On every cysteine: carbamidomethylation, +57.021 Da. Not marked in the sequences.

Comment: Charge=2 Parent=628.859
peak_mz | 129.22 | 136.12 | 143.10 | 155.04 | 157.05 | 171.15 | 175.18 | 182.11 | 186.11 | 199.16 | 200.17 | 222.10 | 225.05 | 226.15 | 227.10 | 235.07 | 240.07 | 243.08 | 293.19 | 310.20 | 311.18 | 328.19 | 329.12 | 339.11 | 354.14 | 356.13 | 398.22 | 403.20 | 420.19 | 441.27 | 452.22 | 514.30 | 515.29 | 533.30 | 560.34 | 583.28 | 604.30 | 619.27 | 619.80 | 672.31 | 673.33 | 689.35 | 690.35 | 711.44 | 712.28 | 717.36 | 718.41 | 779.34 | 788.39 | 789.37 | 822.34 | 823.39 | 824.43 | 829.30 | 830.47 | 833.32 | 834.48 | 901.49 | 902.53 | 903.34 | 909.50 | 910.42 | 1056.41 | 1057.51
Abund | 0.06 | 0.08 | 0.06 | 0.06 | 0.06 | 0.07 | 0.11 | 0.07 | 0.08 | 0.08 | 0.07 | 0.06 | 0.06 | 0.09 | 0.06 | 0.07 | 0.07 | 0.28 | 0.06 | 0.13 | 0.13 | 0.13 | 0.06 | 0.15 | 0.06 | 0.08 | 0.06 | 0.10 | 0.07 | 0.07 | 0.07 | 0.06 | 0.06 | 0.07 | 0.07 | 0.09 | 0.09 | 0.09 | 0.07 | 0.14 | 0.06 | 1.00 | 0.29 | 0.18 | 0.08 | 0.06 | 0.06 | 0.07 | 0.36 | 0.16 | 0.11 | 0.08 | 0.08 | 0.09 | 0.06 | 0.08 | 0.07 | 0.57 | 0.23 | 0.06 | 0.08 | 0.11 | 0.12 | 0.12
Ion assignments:
| m/z | ion |
|---|---|
| 689.35 | y7 |
| 901.49 | y9 |
| 788.39 | y8 |
| 690.35 | y7 isotope |
| 243.08 | b3 |
| 902.53 | y9 isotope |
| 789.37 | y8 isotope |
| 339.11 | b4-NH3 |
| 672.31 | y7-NH3 |
| 328.19 | a4 |
| 175.18 | y1 |
| 226.15 | b3-NH3 |
| 356.13 | b4 |
| 909.50 | b10-NH3 |
| 186.11 | b2 |
| 441.27 | a5 |
| 779.34 | b9 |
| 452.22 | b5-NH3 |
| 619.80 | p-H2O++ |
| 225.05 | b3-H2O |
| 673.33 | y7-NH3 isotope |
| 157.05 | y1-H2O |
Call: ANGIIVPGGFGVR [high, 99%]
PTMs: none | Elemental formula: C57H93N17O15 | Calculated mass: 1255.7037 Da | Matched intensity: 56% | Cleavages seen: 7 of 12 | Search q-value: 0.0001 | From protein: CTP synthase (pyrG, Q110M9) | Location: 360-372 | Measured neutral mass: 1255.703 Da | Stretches of unproven order: A1-N2, P7-G9, F10-V12

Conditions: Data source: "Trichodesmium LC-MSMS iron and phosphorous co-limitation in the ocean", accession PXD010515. Taxon: Trichodesmium erythraeum IMS101. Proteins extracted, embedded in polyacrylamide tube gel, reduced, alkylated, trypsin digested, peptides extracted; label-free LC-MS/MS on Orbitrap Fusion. Digestion protease: trypsin. Data acquired on Orbitrap Fusion. Expect fragment mass errors of up to 0.5 m/z.